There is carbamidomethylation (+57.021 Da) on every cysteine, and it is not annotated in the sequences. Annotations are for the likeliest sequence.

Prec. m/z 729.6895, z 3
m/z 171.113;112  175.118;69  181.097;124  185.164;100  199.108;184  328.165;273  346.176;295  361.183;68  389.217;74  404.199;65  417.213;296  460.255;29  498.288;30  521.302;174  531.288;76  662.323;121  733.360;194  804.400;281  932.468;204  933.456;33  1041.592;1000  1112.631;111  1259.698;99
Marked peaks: 804.400 y8 | 932.468 y9 | 733.360 y7 | 181.097 y3^2 | 662.323 y6 | 185.164 a2 | 531.288 y5 | 175.118 y1 | 361.183 y3 | 498.288 b5 | 460.255 y4
Call: VIGVEPADSNCLQAAMAVGER
Certainty: 90%
Modifications: only the fixed ones
Formula: C90H151N27O32S2
Theoretical neutral mass: 2186.0460 Da
Mass error: +0.3 ppm
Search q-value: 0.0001
Protein match: L-threonine dehydratase (ilvA-I, Q88HB4)
Protein's organism: Pseudomonas putida
Residues the ladder does not order: V1-E5, P6-L12, G19-E20

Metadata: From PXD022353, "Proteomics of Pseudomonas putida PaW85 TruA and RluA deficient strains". This sample is of Pseudomonas putida KT2440 origin. Sample details: strain: PaW85 (KT2440 isogenic); material: whole cells; genotype: wild type; medium: M9 glucose + casamino acids; time: mid-log phase. Proteolysis: trypsin. Spectra from LTQ Orbitrap XL.